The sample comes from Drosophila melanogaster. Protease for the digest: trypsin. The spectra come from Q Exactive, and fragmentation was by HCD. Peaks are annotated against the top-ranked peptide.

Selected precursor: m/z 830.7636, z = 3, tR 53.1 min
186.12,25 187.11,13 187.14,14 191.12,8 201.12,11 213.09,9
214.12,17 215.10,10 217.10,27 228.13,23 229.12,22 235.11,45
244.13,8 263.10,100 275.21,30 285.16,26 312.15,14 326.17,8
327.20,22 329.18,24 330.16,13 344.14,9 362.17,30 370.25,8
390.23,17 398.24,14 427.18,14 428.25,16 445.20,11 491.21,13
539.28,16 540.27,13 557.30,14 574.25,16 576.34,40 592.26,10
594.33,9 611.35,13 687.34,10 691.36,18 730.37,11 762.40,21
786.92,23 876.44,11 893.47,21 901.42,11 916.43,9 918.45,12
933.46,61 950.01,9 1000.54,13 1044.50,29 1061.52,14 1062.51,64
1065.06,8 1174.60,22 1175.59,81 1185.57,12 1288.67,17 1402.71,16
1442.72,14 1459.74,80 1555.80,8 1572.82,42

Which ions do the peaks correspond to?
{"275.21": "y2", "390.23": "y3", "576.34": "y5", "691.36": "y6", "762.40": "y7", "876.44": "y8", "933.46": "y9", "1062.51": "y10", "1175.59": "y11", "1288.67": "y12", "1402.71": "y13", "1459.74": "y14", "730.37": "y14^2", "1572.82": "y15", "786.92": "y15^2", "893.47": "y17^2", "950.01": "y18^2", "1000.54": "y19^2", "1065.06": "y20^2", "263.10": "b2", "362.17": "b3", "491.21": "b4", "592.26": "b5", "918.45": "b8", "187.11": "y3-NH3^2", "1044.50": "y10-H2O", "1442.72": "y14-NH3", "1555.80": "y15-NH3", "574.25": "b5-H2O", "687.34": "b6-H2O", "1185.57": "b11-NH3", "235.11": "a2", "186.12": "NV-CO internal", "201.12": "VE-CO internal", "214.12": "NV internal", "215.10": "DV internal", "228.13": "IN internal", "229.12": "VE internal", "244.13": "DK internal", "285.16": "LGN internal", "327.20": "INV internal", "329.18": "TIN internal", "344.14": "DVE internal", "398.24": "LGNI internal", "428.25": "TINV internal"}

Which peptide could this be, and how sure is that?
1. FDVETINVLGNIIQ(deam)GNADSVDKK 95%

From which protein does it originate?
Larval serum protein 2 (Lsp2, Q24388), residues 345 to 367.

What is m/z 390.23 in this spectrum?
Peak m/z 390.23 -> y3: the last 3 residues (DKK), charge 1+.

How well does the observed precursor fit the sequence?
Computed m/z 830.7623, giving +1.6 ppm error.